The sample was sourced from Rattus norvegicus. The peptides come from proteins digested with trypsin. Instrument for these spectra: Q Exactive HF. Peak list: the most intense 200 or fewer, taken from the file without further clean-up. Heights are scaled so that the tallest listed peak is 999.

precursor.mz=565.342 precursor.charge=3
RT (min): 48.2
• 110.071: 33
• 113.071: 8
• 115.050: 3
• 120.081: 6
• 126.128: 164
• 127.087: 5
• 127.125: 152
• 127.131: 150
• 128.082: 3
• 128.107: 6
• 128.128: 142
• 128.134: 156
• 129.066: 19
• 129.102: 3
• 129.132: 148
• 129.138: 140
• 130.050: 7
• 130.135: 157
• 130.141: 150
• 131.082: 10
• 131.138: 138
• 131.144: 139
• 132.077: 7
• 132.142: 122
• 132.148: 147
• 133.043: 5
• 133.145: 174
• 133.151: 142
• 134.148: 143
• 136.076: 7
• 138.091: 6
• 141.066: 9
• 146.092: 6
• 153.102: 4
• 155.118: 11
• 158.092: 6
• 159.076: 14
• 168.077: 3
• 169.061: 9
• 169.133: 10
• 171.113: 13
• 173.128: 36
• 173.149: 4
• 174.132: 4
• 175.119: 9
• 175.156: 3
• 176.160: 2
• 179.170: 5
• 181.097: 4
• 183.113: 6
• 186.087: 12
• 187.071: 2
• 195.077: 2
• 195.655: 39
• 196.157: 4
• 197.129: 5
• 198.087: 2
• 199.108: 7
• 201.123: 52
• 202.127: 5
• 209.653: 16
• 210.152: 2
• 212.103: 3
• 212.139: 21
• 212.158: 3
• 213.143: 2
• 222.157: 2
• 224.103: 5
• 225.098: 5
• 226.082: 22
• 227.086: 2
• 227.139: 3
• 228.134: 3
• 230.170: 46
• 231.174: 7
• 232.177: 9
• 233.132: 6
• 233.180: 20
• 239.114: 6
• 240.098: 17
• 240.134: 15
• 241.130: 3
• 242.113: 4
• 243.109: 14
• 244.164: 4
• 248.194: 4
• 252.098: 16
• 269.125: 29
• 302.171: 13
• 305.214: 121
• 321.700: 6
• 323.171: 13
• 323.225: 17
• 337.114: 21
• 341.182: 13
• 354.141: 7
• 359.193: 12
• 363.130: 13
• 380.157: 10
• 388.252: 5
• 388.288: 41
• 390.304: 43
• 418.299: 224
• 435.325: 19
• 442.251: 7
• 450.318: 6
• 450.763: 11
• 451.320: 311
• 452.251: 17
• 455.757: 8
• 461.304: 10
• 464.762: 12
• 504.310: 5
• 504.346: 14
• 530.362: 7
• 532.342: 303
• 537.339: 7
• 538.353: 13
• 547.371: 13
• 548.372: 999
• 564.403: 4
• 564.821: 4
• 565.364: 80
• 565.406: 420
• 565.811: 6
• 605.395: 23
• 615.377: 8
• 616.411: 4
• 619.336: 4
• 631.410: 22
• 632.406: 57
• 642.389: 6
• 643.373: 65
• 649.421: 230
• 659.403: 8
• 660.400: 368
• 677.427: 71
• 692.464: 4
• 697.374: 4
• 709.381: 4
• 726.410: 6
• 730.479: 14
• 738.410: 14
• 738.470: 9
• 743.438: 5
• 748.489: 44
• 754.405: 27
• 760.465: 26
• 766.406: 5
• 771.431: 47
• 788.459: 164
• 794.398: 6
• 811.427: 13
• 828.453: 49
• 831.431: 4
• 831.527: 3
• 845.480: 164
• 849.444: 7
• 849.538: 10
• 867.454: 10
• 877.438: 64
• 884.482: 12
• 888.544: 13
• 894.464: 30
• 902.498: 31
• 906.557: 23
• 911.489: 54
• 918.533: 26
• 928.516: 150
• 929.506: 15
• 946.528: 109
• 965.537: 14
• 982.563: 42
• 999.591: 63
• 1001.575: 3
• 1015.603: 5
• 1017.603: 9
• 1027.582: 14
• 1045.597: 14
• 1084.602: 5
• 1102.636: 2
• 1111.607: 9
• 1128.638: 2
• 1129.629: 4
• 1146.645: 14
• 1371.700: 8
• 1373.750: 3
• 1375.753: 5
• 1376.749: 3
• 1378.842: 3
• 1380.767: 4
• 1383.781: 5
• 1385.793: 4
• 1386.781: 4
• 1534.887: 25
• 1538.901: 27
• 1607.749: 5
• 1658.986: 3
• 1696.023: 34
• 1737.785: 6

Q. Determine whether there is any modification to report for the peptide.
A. Yes, list a TMTpro tag on the N-terminus and a TMTpro tag on K10.

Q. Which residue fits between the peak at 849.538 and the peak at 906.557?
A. A gap of 57.019 fits glycine (G), residue mass 57.021.

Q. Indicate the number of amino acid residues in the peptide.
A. Residues: 10.

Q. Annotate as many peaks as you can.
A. 451.32 y1 +K(tmtpro), 548.37 y2 +P, 649.42 y3 +T, 748.49 y4 +V, 849.54 y5 +T, 906.56 y6 +G, 418.30 b1 +(tmtpro)-L, 532.34 b2 +N, 660.40 b3 +Q, 788.46 b4 +Q, 845.48 b5 +G, 946.53 b6 +T, 1045.60 b7 +V, 1146.65 b8 +T, 530.36 y2-H2O, 631.41 y3-H2O, 730.48 y4-H2O, 831.53 y5-H2O, 888.54 y6-H2O, 642.39 b3-H2O, 643.37 b3-NH3, 771.43 b4-NH3, 828.45 b5-NH3, 928.52 b6-H2O, 929.51 b6-NH3, 1027.58 b7-H2O, 1128.64 b8-H2O, 390.30 a1, 504.35 a2, 632.41 a3, 760.47 a4, 918.53 a6, 1017.60 a7, 131.08 GT-CO internal, 141.07 GT-H2O internal, 158.09 QG-CO internal, 159.08 GT internal, 171.11 TP-CO internal, 173.13 TV-CO internal, 181.10 TP-H2O internal, 183.11 TV-H2O internal, 186.09 QG internal, 199.11 TP internal, 201.12 TV internal, 243.11 NQ internal, 302.17 TVT internal, 359.19 GTVT internal, 305.21 tag ion, 126.13 reporter ion, 127.13 reporter ion, 127.13 reporter ion, 128.13 reporter ion, 128.13 reporter ion, 129.13 reporter ion, 129.14 reporter ion, 130.14 reporter ion, 130.14 reporter ion, 131.14 reporter ion, 131.14 reporter ion, 132.14 reporter ion, 132.15 reporter ion, 133.15 reporter ion, 133.15 reporter ion, 134.15 reporter ion, 174.13 TV-CO internal M+1, 202.13 TV internal M+1

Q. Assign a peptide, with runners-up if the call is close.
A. {"(tmtpro)-LNQQGTVTPK(tmtpro)": "99%"}